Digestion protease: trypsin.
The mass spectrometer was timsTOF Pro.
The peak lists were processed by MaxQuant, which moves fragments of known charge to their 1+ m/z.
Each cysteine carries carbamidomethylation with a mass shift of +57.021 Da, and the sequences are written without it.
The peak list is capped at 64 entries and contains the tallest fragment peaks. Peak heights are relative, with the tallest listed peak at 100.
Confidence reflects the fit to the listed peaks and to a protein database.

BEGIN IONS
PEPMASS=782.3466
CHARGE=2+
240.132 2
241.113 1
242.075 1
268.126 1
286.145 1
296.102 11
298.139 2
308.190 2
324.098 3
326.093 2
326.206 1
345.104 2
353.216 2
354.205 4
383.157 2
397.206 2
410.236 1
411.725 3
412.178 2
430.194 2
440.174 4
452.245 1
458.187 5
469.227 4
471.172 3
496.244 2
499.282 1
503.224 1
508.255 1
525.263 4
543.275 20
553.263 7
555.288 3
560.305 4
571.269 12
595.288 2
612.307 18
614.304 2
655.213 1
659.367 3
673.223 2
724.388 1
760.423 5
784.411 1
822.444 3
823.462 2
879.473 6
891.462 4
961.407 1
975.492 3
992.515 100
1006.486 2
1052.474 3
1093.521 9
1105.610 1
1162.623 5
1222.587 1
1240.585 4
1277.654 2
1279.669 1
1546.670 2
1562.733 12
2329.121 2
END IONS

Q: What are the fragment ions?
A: 560.305 = y6; 659.367 = y7 +V; 760.423 = y8 +T; 891.462 = y9 +M; 1006.486 = y10 +D; 1093.521 = y11 +S; 1240.585 = y12 +F; 324.098 = b2 +CY; 471.172 = b3 +F; 673.223 = b5 +SD; 543.275 = y6-NH3; 1222.587 = y12-H2O; 655.213 = b5-H2O; 296.102 = a2

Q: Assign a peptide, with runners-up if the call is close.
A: CYFSDMTVEGGGLK
Estimated confidence: 0.99

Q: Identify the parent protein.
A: Ly6/PLAUR domain containing 11 (Lypd11, Q8CFJ5), residues 113 to 126.